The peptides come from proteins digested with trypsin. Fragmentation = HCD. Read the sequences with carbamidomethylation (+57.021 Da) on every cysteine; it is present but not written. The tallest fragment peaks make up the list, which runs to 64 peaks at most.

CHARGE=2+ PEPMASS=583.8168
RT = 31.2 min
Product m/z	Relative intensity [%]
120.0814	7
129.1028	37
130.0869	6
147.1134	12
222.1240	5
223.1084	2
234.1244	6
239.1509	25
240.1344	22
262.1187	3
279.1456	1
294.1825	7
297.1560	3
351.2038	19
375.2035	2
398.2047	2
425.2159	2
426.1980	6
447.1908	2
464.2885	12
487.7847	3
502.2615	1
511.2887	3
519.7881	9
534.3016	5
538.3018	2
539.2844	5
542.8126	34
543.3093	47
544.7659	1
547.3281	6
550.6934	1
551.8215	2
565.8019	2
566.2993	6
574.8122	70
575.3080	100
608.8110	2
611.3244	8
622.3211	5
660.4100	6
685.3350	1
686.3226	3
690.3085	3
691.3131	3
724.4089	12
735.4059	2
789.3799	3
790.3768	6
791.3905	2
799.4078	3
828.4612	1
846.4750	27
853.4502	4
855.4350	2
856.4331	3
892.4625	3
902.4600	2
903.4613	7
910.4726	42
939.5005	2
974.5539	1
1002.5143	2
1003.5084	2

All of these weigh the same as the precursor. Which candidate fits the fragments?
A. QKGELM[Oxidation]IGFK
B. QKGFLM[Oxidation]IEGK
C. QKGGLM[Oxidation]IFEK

Option: A; peptide: QKGELM[Oxidation]IGFK.

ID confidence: 99%
Peak identities:
m/z 147.1134: y1
m/z 294.1825: y2
m/z 351.2038: y3
m/z 464.2885: y4
m/z 611.3244: y5
m/z 724.4089: y6
m/z 853.4502: y7
m/z 910.4726: y8
m/z 519.7881: y9++
m/z 129.1028: y1-H2O
m/z 130.0869: y1-NH3
m/z 547.3281: y5-CH4SO
m/z 660.4100: y6-CH4SO
m/z 846.4750: y8-CH4SO
m/z 892.4625: y8-H2O
m/z 239.1509: b2-H2O
m/z 240.1344: b2-NH3
m/z 297.1560: b3-NH3
m/z 425.2159: b4-H2O
m/z 426.1980: b4-NH3
m/z 538.3018: b5-H2O
m/z 539.2844: b5-NH3
m/z 685.3350: b6-H2O
m/z 686.3226: b6-NH3
m/z 799.4078: b7-NH3
m/z 855.4350: b8-H2O
m/z 856.4331: b8-NH3
m/z 1002.5143: b9-H2O
m/z 551.8215: precursor-CH4SO++
m/z 574.8122: precursor-H2O++
m/z 575.3080: precursor-NH3++
m/z 447.1908: internal-GELM[Oxidation]
m/z 120.0814: imm. F